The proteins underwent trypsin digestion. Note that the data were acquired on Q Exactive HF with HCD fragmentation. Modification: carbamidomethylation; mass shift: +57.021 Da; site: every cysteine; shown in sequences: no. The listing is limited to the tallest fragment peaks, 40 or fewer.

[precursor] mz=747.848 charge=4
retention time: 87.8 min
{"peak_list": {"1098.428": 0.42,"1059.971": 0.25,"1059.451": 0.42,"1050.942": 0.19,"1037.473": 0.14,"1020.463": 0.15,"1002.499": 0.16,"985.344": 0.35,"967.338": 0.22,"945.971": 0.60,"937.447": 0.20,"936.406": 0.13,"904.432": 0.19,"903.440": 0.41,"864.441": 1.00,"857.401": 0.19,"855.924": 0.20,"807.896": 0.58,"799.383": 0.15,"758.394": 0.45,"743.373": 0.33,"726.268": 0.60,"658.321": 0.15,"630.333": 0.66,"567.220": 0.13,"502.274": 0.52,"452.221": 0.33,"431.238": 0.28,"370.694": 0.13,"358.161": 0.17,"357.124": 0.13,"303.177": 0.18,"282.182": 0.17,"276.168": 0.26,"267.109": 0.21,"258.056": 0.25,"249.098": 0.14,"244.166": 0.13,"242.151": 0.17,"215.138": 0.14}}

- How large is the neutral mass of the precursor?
  The neutral mass is 2987.363 Da, from (m/z − 1.00728) × 4.

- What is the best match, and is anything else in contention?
  EHNGEDTSDLYLEEREAEIQQAQQR - 0.99

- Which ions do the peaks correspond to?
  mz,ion
303.177,y2 +QR
431.238,y3 +Q
502.274,y4 +A
630.333,y5 +Q
758.394,y6 +Q
743.373,y12 2+
807.896,y13 2+ +E
864.441,y14 2+ +L
945.971,y15 2+ +Y
1002.499,y16 2+ +L
267.109,b2 +EH
567.220,b5 +NGE
985.344,b9
1098.428,b10 +L
1059.451,b18 2+
799.383,y13-NH3 2+
855.924,y14-NH3 2+
937.447,y15-NH3 2+
249.098,b2-H2O
967.338,b9-H2O
1050.942,b18-NH3 2+
242.151,int IQ

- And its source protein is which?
  Importin N-terminal domain-containing protein (xpo-1, Q23089, Caenorhabditis elegans), residues 1037 to 1061.

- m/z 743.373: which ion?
  m/z 743.373 is identified as y12 2+, representing the last 12 residues (EREAEIQQAQQR), charge 2+.

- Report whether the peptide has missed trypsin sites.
  The enzyme failed to cut after R15, giving a count of 1.